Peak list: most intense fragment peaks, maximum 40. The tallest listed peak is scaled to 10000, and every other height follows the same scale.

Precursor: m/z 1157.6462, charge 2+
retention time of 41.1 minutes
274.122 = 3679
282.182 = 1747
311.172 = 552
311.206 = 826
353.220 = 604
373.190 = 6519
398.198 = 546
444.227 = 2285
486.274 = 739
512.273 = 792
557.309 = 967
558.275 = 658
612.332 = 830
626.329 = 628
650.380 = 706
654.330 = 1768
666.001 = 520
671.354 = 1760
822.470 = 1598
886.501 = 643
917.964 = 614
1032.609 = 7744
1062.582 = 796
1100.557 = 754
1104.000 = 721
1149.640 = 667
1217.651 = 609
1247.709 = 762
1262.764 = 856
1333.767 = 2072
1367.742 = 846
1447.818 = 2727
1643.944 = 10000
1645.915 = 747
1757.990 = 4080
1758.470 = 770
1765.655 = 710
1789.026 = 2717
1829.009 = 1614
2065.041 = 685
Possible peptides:
#1 IC[Carbamidomethyl]VIANPVNSTIPITAEVFKK [0.99]
Modified residues: carbamidomethylation on C2; Chemical formula: C105H176N26O30S; Calculated mass: 2313.2766 Da; Precursor mass error: +0.5 ppm; Bond coverage: 10 of 20; Protein match: Malate dehydrogenase, mitochondrial (MDH2, P40926); Location: 137-157
Annotation: 274.122 (b2) | 311.172 (internal NPV) | 373.190 (b3) | 444.227 (internal C[Carbamidomethyl]VIA) | 486.274 (b4) | 512.273 (internal PITAE) | 557.309 (b5) | 612.332 (internal PVNSTI) | 650.380 (y5) | 654.330 (b6-NH3) | 671.354 (b6) | 822.470 (y7) | 1032.609 (y9) | 1333.767 (y12) | 1447.818 (y13) | 1643.944 (y15) | 1757.990 (y16) | 1829.009 (y17)

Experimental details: The biological source of the sample is Homo sapiens. Cells lysed in 8 M urea, 50 mM NH4HCO3 and 5 mM IAA; sequential Lys-C/trypsin in-solution digestion; C18 Sep-Pak cleanup; 24 fractions; LC-MS/MS on Q Exactive; Mascot search against Swiss-Prot. Fragmentation | HCD.